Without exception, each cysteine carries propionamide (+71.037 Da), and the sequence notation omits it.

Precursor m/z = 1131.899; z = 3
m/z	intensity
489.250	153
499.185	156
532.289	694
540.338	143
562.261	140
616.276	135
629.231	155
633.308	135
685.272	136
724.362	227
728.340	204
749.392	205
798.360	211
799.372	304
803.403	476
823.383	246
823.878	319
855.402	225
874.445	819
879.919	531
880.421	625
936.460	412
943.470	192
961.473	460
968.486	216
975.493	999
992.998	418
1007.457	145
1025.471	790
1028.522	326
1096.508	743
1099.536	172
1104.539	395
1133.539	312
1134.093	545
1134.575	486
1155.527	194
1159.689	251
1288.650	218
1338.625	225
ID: unassigned

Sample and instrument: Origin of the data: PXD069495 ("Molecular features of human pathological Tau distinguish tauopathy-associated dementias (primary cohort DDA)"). The sample was sourced from Homo sapiens. Conditions of this sample: material: cerebral cortex; clinical group: chronic traumatic encephalopathy; extract: sarkosyl-insoluble fraction. The peptides come from proteins digested with trypsin. Spectra were acquired on timsTOF Pro.